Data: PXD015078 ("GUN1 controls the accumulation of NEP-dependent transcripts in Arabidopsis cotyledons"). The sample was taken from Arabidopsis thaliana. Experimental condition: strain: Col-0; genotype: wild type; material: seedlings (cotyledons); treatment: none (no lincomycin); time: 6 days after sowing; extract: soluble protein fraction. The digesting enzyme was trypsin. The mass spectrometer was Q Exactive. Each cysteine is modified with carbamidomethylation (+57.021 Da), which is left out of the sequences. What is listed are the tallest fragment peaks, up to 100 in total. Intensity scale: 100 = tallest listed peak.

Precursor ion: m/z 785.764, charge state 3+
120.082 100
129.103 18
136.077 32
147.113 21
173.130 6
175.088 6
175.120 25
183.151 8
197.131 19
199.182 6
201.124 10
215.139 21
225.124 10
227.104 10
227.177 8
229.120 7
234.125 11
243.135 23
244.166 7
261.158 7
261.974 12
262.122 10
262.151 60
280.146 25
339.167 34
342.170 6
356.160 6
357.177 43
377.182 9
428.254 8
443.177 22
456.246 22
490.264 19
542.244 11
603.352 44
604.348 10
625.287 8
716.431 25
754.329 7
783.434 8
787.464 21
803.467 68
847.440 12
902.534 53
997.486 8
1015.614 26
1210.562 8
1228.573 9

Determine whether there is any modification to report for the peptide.
No, none to report.

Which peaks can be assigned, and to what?
173.130 (int(VT-CO)), 175.120 (y(1)), 197.131 (int(VP)), 199.182 (int(LL-CO)), 201.124 (int(VT)), 215.139 (a(2)), 225.124 (b(2)-H2O), 227.104 (int(PE)), 227.177 (int(LL)), 229.120 (int(LD)), 243.135 (b(2)), 262.151 (y(2)), 339.167 (b(3)-H2O), 357.177 (b(3)), 377.182 (y(3)), 428.254 (a(4)), 443.177 (int(PETD)), 456.246 (b(4)), 490.264 (y(4)), 542.244 (int(PETDV)), 603.352 (y(5)), 716.431 (y(6)), 803.467 (y(7)), 902.534 (y(8)), 997.486 (b(9)), 1015.614 (y(9)), 1210.562 (b(11)-NH3)

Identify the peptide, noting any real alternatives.
ELNVPETDVTELLVSLILDSR
Match confidence: 99%

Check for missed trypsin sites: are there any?
Missed sites: 0.

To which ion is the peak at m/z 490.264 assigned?
m/z: 490.264 | Ion: y(4) | Description: the last 4 residues (LDSR), charge 1+